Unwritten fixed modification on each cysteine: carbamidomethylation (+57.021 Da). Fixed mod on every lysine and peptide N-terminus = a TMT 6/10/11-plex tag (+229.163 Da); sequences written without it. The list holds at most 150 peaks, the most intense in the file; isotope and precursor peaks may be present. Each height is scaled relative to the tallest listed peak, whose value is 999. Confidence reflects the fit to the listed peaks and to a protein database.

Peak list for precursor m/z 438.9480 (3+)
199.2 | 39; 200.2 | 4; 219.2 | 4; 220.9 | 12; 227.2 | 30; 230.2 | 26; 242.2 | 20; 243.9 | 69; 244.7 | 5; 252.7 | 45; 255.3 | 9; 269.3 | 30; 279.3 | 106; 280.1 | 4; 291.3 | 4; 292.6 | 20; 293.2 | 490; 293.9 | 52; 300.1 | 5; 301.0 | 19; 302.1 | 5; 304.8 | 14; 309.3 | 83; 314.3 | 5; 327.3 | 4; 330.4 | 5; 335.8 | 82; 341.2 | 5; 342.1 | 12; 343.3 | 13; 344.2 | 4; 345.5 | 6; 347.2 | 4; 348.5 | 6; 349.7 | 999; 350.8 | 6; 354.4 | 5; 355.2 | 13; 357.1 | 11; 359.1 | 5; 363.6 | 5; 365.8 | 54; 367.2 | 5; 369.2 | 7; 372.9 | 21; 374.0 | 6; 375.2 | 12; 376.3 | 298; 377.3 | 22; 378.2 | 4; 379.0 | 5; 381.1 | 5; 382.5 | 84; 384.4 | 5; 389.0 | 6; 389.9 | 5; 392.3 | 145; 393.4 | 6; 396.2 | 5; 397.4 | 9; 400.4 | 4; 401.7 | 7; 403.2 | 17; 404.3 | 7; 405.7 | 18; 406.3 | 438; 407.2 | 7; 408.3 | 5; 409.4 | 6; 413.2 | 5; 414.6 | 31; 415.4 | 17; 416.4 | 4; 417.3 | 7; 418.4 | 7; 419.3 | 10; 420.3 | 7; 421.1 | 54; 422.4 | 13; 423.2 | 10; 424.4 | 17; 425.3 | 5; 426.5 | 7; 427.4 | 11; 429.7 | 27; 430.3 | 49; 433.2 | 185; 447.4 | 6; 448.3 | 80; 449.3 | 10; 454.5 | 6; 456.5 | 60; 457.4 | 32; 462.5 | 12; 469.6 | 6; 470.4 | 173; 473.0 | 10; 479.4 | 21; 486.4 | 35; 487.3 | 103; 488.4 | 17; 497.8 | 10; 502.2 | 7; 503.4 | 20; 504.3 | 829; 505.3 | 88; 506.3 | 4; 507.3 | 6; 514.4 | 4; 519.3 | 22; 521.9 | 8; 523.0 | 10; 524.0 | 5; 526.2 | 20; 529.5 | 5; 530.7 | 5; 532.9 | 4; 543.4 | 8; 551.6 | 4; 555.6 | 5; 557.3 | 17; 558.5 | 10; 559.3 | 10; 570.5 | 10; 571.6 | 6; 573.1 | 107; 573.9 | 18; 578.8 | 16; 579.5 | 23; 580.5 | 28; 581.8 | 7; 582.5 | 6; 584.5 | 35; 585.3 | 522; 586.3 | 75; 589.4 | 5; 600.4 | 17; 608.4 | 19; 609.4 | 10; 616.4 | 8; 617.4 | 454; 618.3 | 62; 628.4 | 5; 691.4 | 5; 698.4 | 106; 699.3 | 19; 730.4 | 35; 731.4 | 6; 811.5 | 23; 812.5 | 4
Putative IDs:
1. AFHLLQK, very high, 98%
Mods: only the fixed ones
Elemental formula: C57[13C]8H105N13[15N]2O13
Calculated mass: 1313.8225 Da
Explained intensity: 72%
Cleavages seen: 5 of 6
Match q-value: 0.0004
Source protein: Cyclin-dependent kinase 8 (CDK8, P49336)
Position in protein: 308-314
Taxon: Homo sapiens
Neutral mass: 1313.822 Da
Matched peaks: 293.2 b(3)(2+) | 309.3 y(3)(2+) | 349.7 b(4)(2+) | 365.8 y(4)(2+) | 376.3 y(1) | 377.3 y(1) 13C | 406.3 b(5)(2+) | 430.3 b(2)-18 | 433.2 p-18(3+) | 448.3 b(2) | 449.3 b(2) 13C | 470.4 b(6)(2+) | 487.3 y(2)-17 | 488.4 y(2)-17 13C | 504.3 y(2) | 505.3 y(2) 13C | 585.3 b(3) | 586.3 b(3) 13C | 617.4 y(3) | 618.3 y(3) 13C | 698.4 b(4) | 699.3 b(4) 13C | 730.4 y(4) | 731.4 y(4) 13C | 811.5 b(5) | 812.5 b(5) 13C

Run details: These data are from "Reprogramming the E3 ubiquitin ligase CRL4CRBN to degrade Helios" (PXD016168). The sample material stems from Homo sapiens. Experimental condition: run type: fraction series; strain: Jurkat; material: cells; health: T-cell acute lymphoblastic leukemia cell line; time: 4 hours; tmt channels: vehicle (DMSO) x3, ALV1 1 µM, ALV2 1 µM; fraction: 4. Cleavage enzyme: trypsin. MS/MS on Orbitrap Fusion Lumos, fragmentation by CID. Fragment m/z values are accurate only to about 0.5.